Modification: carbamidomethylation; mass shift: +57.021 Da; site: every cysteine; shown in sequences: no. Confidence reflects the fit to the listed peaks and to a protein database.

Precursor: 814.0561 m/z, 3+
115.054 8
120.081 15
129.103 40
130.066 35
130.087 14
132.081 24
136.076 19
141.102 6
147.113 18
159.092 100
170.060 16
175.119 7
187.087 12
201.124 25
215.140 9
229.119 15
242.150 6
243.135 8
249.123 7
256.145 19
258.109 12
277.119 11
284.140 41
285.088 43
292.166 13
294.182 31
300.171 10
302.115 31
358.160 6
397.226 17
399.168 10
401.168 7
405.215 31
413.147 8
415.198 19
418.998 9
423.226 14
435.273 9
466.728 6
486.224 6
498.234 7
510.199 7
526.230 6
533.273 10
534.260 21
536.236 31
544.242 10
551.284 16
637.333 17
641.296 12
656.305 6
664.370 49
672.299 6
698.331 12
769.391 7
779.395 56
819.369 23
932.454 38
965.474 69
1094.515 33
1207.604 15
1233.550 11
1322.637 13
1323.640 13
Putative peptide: YKEDPWLWDLEWDLQEFK
Certainty: 0.99
Mods: none
Chemical formula: C118H158N24O33
Organism: Homo sapiens
Measured neutral mass: 2439.146 Da
Order not fixed by the main ion series: Y1-K2, E3-D4, P5-W6
Fragment assignments: 120.081 -> imm. F, 129.103 -> y1-H2O, 130.087 -> y1-NH3, 136.076 -> imm. Y, 147.113 -> y1, 159.092 -> imm. W, 201.124 -> int DL-CO, 215.140 -> int LE-CO, 229.119 -> int DL, 242.150 -> int LQ, 243.135 -> int LE, 249.123 -> int EF-CO, 256.145 -> int PW-CO, 258.109 -> int QE, 277.119 -> int EF, 284.140 -> int PW, 292.166 -> b2, 294.182 -> y2, 300.171 -> int WL, 302.115 -> int WD, 358.160 -> int DLE, 397.226 -> int PWL, 399.168 -> int DPW, 405.215 -> y3-H2O, 415.198 -> int LWD, 423.226 -> y3, 466.728 -> b7++, 486.224 -> int DLQE, 533.273 -> y4-H2O, 534.260 -> y4-NH3, 536.236 -> b4, 544.242 -> int WDLE, 551.284 -> y4, 664.370 -> y5, 698.331 -> int PWLWD, 779.395 -> y6, 819.369 -> b6, 932.454 -> b7, 965.474 -> y7, 1094.515 -> y8, 1207.604 -> y9, 1233.550 -> b9, 1322.637 -> y10, 1323.640 -> y10 M+1

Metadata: Origin (species): Homo sapiens. Digested with trypsin. These are HCD spectra.